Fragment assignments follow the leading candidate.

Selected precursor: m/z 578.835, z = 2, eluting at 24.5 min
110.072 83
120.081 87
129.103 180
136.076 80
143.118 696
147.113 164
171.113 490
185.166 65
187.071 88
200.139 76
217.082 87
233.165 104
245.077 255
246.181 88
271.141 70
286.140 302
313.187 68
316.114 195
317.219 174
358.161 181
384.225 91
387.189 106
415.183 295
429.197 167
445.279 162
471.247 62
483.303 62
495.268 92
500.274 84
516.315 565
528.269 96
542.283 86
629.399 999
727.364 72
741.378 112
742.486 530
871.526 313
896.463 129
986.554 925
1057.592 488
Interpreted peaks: 147.11 is y1 +K | 246.18 is y2 +V | 317.22 is y3 +A | 445.28 is y4 +Q | 516.32 is y5 +A | 629.40 is y6 +I | 742.49 is y7 +I | 871.53 is y8 +E | 986.55 is y9 +D | 1057.59 is y10 +A | 171.11 is b2 +VA | 286.14 is b3 +D | 415.18 is b4 +E | 528.27 is b5 +I | 129.10 is y1-H2O | 143.12 is a2 | 387.19 is a4 | 500.27 is a5 | 187.07 is internal AD | 217.08 is internal DE-CO | 245.08 is internal DE | 271.14 is internal AQA | 313.19 is internal IAQ | 316.11 is internal ADE | 358.16 is internal DEI | 384.23 is internal IAQA | 429.20 is internal ADEI | 471.25 is internal DEII
ID: VADEIIAQAVK - almost certain
Formula: C51H89N13O17 | Share of listed intensity explained: 88% | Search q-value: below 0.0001 | Taxon: Methanococcus maripaludis

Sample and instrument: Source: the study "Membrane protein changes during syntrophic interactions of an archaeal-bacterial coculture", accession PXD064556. Species in the dataset: Nitratidesulfovibrio vulgaris str. Hildenborough and Methanococcus maripaludis S2. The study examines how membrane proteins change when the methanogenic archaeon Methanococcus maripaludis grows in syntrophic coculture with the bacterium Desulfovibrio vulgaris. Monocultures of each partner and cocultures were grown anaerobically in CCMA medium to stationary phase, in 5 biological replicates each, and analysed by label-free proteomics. The sample was digested using trypsin. The measurements used Orbitrap Exploris 480 as the mass spectrometer and HCD for fragmentation.